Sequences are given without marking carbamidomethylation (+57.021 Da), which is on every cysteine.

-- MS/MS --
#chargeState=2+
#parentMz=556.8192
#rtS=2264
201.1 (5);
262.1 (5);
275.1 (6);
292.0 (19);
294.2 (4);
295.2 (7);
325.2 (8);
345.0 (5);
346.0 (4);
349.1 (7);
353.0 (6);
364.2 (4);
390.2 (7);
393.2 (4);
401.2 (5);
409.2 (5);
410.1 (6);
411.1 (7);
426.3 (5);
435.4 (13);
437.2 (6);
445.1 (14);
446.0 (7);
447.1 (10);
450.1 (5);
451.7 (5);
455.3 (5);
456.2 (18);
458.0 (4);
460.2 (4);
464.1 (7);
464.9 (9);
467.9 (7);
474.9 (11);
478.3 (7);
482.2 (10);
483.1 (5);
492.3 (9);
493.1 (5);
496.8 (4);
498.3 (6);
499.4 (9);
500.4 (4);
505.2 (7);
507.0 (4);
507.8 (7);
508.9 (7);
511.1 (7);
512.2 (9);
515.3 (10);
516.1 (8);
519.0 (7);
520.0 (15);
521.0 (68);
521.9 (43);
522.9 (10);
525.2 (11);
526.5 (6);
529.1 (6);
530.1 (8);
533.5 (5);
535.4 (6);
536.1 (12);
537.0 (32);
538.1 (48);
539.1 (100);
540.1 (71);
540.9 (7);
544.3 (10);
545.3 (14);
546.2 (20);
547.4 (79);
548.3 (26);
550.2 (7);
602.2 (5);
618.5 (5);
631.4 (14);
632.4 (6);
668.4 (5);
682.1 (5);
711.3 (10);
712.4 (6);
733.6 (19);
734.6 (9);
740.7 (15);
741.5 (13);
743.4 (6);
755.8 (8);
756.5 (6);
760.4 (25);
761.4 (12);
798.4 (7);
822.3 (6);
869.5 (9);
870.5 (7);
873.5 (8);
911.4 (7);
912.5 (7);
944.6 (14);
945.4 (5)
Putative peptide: APAIESVGLQK [99%]
Formula: C49H85N13O16
Monoisotopic mass: 1111.6237 Da
Precursor error: +0.1 ppm
Cleavages seen: 7 of 10
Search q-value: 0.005
Fragment annotation: y2 (275.1), a4 (325.2), y4 (445.1), b5 (482.2), y5 (544.3), precursor-18^2 (547.4), y6 (631.4), y6 isotope (632.4), b7 (668.4), y7 (760.4), y7 isotope (761.4), y8 (873.5), y9 (944.6)

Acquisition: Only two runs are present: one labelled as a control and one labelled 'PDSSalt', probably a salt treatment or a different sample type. Protease used: trypsin. For these spectra the fragmentation method was CID. Fragments were measured at unit resolution, so match them within 0.5 m/z.